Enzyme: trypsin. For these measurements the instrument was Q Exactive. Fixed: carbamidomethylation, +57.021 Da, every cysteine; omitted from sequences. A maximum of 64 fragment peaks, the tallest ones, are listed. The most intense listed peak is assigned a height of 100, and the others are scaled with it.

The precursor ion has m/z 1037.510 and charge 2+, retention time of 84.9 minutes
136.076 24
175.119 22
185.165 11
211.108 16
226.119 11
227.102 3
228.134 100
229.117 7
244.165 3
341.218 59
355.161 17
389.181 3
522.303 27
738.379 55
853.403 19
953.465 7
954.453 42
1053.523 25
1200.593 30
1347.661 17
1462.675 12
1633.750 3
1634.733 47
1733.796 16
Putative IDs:
* VQLVGDDFFVTN(+0.98)TDYLAR, 99%
Modifications: deamidation on N12
Formula: C94H140N22O31
Monoisotopic mass: 2073.0055 Da
Order not fixed by the main ion series: V1-Q2, G5-D6, T13-D14, Y15-A17
Peak identities:
136.076 24 immonium Y
175.119 22 y1
185.165 11 n/a
211.108 16 b2-NH3
226.119 11 n/a
227.102 3 n/a
228.134 100 b2
229.117 7 n/a
244.165 3 n/a
341.218 59 b3
355.161 17 n/a
389.181 3 n/a
522.303 27 y4
738.379 55 y6
853.403 19 y7
953.465 7 n/a
954.453 42 y8
1053.523 25 y9
1200.593 30 y10
1347.661 17 y11
1462.675 12 y12
1633.750 3 n/a
1634.733 47 y14
1733.796 16 y15